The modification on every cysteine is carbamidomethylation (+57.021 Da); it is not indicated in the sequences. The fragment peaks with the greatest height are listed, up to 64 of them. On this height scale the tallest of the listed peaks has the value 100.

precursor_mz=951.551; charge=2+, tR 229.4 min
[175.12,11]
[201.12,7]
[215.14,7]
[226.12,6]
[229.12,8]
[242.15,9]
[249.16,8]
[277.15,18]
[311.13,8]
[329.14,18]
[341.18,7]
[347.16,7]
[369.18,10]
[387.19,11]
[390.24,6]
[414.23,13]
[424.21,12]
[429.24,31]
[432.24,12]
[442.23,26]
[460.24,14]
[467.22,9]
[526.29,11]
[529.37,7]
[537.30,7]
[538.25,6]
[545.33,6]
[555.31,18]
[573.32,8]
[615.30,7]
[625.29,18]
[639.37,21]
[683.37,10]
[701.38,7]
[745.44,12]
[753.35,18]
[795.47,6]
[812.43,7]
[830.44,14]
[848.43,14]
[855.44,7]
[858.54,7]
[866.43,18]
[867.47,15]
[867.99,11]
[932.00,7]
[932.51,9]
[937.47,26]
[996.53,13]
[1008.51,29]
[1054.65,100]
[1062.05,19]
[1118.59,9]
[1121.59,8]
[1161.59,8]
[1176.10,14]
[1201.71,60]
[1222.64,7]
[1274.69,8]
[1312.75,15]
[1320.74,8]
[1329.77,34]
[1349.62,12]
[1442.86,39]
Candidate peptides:
1. TGTSILQFPVLSEGVLLK 90%
Chemical formula: C88H148N20O26
Theoretical neutral mass: 1901.0874 Da
Explained intensity: 47%
Bond coverage: 7 of 17
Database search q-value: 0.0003
Annotated peaks: 529.37 = y5, 745.44 = y7 +SE, 1054.65 = y10 +PVL, 1201.71 = y11 +F, 1329.77 = y12 +Q, 1442.86 = y13 +L, 347.16 = b4, 460.24 = b5 +I, 573.32 = b6 +L, 701.38 = b7 +Q, 1312.75 = y12-NH3, 329.14 = b4-H2O, 442.23 = b5-H2O, 555.31 = b6-H2O, 683.37 = b7-H2O, 830.44 = b8-H2O, 432.24 = a5, 545.33 = a6, 201.12 = int. SI, 242.15 = int. LQ, 387.19 = int. LSEG, 526.29 = int. PVLSE

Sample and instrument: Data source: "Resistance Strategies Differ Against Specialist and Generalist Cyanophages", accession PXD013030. Conditions of this sample: organism: Synechococcus; treatment: cyanophage infection. The peptides result from digestion with trypsin. Fragmentation: HCD; instrument: Q Exactive.